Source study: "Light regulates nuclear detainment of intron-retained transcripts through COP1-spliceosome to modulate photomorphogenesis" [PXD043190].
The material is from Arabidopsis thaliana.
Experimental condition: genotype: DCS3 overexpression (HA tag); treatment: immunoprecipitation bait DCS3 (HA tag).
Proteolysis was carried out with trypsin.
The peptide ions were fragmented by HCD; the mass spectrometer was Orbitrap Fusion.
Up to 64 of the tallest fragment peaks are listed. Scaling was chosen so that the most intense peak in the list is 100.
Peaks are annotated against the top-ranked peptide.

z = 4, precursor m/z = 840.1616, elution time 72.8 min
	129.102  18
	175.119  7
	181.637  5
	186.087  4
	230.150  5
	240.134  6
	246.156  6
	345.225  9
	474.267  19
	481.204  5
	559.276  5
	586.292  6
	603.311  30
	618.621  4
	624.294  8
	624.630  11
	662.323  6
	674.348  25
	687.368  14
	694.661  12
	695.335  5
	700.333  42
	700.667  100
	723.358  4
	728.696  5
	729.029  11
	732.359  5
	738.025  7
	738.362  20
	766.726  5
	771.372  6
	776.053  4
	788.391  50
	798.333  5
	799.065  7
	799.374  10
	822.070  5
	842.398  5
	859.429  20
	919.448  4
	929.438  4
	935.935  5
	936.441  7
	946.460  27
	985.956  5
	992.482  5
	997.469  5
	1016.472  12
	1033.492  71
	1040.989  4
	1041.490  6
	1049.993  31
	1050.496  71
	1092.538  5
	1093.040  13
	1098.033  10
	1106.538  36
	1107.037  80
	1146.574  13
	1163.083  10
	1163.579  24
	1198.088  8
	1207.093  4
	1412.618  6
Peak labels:
175.12 → y1
186.09 → int AN
230.15 → a2
240.13 → b2-H2O
246.16 → y2
345.23 → y3
474.27 → y4
481.20 → int HDLD
559.28 → b5
603.31 → y5
624.29 → b17+++
624.63 → b17+++ iso1
674.35 → y6
687.37 → b6
700.33 → b19+++
700.67 → b19+++ iso1
738.03 → b20+++
771.37 → y7-NH3
788.39 → y7
842.40 → y8-NH3
859.43 → y8
929.44 → y9-NH3
935.94 → b17++
936.44 → b17++ iso1
946.46 → y9
992.48 → b18++
1016.47 → y10-NH3
1033.49 → y10
1040.99 → b19-H2O++
1041.49 → b19-NH3++
1049.99 → b19++
1050.50 → b19++ iso1
1106.54 → b20++
1107.04 → b20++ iso1
1146.57 → y11
1163.08 → b21++
1163.58 → b21++ iso1
1198.09 → b22-NH3++
Proposed sequence: KEAETKPSSETLSTEHDLDLISSANAEEVAR (99%)
Monoisotopic mass: 3356.6220 Da
Mass error: -1.4 ppm
Intensity explained: 81%
Bonds covered: 16 of 30
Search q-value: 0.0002
Observed mass: 3356.617 Da
Order not fixed by the main ion series: K1-T5, P7-D17